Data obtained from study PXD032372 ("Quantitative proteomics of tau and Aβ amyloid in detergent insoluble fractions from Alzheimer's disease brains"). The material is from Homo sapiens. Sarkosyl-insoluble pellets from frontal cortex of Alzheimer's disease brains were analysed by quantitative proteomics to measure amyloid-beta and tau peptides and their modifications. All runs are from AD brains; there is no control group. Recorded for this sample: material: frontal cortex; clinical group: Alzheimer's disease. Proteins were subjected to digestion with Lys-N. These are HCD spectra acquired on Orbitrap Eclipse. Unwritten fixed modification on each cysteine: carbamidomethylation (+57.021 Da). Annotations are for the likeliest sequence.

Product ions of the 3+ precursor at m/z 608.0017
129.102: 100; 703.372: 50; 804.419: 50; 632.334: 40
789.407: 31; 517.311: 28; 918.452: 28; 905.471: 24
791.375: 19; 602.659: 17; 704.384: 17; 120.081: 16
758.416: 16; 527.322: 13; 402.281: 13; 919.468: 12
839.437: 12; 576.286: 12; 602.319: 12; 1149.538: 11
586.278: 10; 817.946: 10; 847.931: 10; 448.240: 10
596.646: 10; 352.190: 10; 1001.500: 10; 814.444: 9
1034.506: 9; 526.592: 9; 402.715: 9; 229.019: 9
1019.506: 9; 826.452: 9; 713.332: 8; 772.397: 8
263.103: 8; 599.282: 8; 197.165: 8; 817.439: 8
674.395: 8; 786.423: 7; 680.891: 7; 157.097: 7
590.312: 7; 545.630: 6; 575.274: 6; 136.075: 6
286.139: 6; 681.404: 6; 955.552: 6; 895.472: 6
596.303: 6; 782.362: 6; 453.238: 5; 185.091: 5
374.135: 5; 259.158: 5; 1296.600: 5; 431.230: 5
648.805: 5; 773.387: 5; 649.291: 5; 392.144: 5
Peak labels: 758.42: y7 | 895.47: y8 | 448.24: y8^2+ | 814.44: b7 | 590.31: b10^2+ | 817.44: b14^2+ | 602.32: p-NH3^3+ | 602.66: p-NH3^3+ 13C | 817.95: b14^2+ 13C
Peptide call: KRTLEGELHDLRGQVA
Estimated confidence: probable
Matched intensity: 11%; Cleavages seen: 5 of 15; Neutral mass: 1820.983 Da; Order taken from the database: K1-E7, L11-Q14, V15-A16
Another precursor seems to contribute: KLGVEFDETTADDRKV (3+), giving 402.28: y3 | 517.31: y4 | 527.32: b5 | 632.33: y5 | 703.37: y6 | 804.42: y7 | 905.47: y8 | 918.45: b8 | 1019.51: b9 | 1034.51: y9 | 1149.54: y10 | 1296.60: y11